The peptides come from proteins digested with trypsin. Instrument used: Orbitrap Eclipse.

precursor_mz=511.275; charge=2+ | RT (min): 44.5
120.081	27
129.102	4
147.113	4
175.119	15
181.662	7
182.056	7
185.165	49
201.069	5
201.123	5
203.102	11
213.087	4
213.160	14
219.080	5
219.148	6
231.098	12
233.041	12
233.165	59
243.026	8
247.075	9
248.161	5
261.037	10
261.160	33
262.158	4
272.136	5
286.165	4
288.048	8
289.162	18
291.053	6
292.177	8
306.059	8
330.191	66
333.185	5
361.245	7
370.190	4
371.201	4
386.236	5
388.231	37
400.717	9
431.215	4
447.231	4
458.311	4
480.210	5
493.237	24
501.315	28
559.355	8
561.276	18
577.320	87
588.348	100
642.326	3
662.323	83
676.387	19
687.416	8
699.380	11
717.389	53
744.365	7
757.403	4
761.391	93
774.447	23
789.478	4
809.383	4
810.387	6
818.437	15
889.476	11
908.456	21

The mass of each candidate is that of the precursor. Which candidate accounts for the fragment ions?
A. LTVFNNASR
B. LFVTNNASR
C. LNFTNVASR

Option: B; peptide: LFVTNNASR.

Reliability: near certain, 99%
Peak annotations:
| m/z | ion |
|---|---|
| 120.081 | imm. F |
| 175.119 | y1 |
| 233.165 | a2 |
| 261.160 | b2 |
| 272.136 | y5-H2O++ |
| 333.185 | y3 |
| 447.231 | y4 |
| 561.276 | y5 |
| 662.323 | y6 |
| 744.365 | y7-NH3 |
| 761.391 | y7 |
| 908.456 | y8 |
Another precursor seems to contribute: MDSGATIAVR [z=2] - b2 247.075, y4 458.311, y5 559.355, y7 687.416, y8 774.447, y9 889.476